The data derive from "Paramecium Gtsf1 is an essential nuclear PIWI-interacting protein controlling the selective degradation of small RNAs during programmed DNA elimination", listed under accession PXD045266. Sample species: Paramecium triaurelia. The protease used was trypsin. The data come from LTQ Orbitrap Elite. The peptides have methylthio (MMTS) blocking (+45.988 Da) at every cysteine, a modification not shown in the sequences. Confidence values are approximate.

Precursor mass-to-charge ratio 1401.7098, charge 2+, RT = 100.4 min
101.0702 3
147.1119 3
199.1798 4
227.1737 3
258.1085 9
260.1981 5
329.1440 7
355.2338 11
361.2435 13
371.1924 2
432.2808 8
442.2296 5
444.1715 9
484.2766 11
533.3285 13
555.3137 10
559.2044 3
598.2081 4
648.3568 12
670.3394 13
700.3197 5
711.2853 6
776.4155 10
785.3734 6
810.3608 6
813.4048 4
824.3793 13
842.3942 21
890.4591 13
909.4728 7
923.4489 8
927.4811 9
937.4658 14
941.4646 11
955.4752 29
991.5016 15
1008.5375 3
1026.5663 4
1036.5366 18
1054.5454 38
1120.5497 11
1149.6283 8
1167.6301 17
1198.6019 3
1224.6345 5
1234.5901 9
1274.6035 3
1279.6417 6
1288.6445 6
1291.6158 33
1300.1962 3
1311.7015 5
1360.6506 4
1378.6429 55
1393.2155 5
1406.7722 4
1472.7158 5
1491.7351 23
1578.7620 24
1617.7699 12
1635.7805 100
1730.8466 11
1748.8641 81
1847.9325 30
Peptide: LIQEADS[Formyl]GLVLGSLSGNETNQDTATLK
Probability correct: 0.90
Modified residues: formylation on S7 | Formula: C117H196N32O47 | Matched intensity: 88% | Bond coverage: 25 of 26 | Source protein: Uncharacterized protein (PSON_ATCC_30995.1.T0880154, A0A8S1PVU4) | Residues: 67-93 | Observed mass: 2801.405 Da | Residues the ladder does not order: none
Peak identities: imm Q at 101.0702, y1 at 147.1119, a2 at 199.1798, b2 at 227.1737, QE internal at 258.1085, y2 at 260.1981, QEA internal at 329.1440, b3 at 355.2338, y3 at 361.2435, IQE internal at 371.1924, y4 at 432.2808, IQEA internal at 442.2296, QEAD internal at 444.1715, b4 at 484.2766, y5 at 533.3285, b5 at 555.3137, y6 at 648.3568, b6 at 670.3394, y7 at 776.4155, b7 at 785.3734, b8-H2O at 824.3793, b8 at 842.3942, y8 at 890.4591, a9 at 927.4811, b9-H2O at 937.4658, b9 at 955.4752, y9 at 991.5016, b10-H2O at 1036.5366, b10 at 1054.5454, y10 at 1120.5497, b11-H2O at 1149.6283, b11 at 1167.6301, b12 at 1224.6345, y11 at 1234.5901, y12 at 1291.6158, y13-H2O at 1360.6506, y13 at 1378.6429, y14 at 1491.7351, y15 at 1578.7620, y16-H2O at 1617.7699, y16 at 1635.7805, y17-H2O at 1730.8466, y17 at 1748.8641, y18 at 1847.9325